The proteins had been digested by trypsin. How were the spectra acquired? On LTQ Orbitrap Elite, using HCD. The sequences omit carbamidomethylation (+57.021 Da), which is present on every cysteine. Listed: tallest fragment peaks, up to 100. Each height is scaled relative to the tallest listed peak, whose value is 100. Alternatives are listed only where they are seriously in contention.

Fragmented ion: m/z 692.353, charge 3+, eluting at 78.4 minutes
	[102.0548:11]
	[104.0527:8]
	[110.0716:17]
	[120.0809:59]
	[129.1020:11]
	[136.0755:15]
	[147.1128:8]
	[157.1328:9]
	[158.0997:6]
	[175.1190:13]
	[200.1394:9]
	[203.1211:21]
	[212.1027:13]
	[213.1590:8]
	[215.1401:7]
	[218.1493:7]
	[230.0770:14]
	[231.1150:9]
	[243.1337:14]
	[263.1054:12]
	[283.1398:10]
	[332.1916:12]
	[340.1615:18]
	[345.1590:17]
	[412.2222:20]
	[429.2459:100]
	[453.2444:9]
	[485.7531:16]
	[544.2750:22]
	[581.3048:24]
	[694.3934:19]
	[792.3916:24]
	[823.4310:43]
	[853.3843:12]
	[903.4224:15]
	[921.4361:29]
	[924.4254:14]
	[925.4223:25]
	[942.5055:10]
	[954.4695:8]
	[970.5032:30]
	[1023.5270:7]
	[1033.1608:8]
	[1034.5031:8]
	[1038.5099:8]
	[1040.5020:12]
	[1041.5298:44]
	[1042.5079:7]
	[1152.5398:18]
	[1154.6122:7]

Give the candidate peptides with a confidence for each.
TTHIQLEFAIETFDPNAK
Confidence: secure, 99%

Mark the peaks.
102.0548 E immonium, 110.0716 H immonium, 120.0809 F immonium, 129.1020 y1-H2O, 147.1128 y1, 200.1394 y2-H2O, 212.1027 internal PN, 215.1401 internal LE-CO, 218.1493 y2, 243.1337 internal LE, 283.1398 internal PNA, 332.1916 y3, 340.1615 b3, 412.2222 b7 2+, 429.2459 y4, 453.2444 b4, 485.7531 b8 2+, 544.2750 y5, 581.3048 b5, 694.3934 b6, 792.3916 y7, 823.4310 b7, 903.4224 y8-H2O, 921.4361 y8, 942.5055 a8, 970.5032 b8, 1023.5270 b9-H2O, 1034.5031 y9, 1041.5298 b9, 1154.6122 b10